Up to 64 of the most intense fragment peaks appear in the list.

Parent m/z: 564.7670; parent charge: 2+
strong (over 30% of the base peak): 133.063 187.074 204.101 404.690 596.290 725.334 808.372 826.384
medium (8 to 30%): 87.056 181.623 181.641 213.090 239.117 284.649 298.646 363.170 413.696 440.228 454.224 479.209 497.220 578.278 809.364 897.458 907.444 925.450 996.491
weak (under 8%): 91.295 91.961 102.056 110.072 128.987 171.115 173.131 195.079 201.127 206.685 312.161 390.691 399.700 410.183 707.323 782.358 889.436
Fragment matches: 87.056 imm(N); 102.056 imm(E); 110.072 imm(H); 133.063 y1; 171.115 int. VA; 173.131 int. TV-CO; 187.074 y2-NH3; 201.127 int. TV; 204.101 y2; 239.117 b2; 298.646 b6 2+; 363.170 b7 2+; 404.690 b8-H2O 2+; 410.183 b4; 413.696 b8 2+; 454.224 b9-H2O 2+; 479.209 b5-H2O; 497.220 b5; 578.278 b6-H2O; 596.290 b6; 707.323 b7-H2O; 725.334 b7; 808.372 b8-H2O; 809.364 b8-NH3; 826.384 b8; 897.458 a9; 907.444 b9-H2O; 925.450 b9; 996.491 b10
Proposed sequence: HTGNSVETVAN
Confidence: confident, 99%
Next best: nothing close
Elemental formula: C45H73N15O19
Precursor mass error: -1.1 ppm
Matched intensity: 86%
Bonds covered: 8 of 10
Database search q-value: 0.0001
Observed mass: 1127.519 Da
Specificity: one end was not made by the enzyme
Stretches of unproven order: H1-T2, G3-N4

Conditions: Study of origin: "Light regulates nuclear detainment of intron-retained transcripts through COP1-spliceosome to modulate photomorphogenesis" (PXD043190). Organism of origin: Arabidopsis thaliana. Sample details: genotype: DCS1 overexpression (YFP tag); treatment: immunoprecipitation bait DCS1 (YFP tag). For digestion, trypsin was used. Fragment spectra were generated by HCD and measured on Orbitrap Fusion.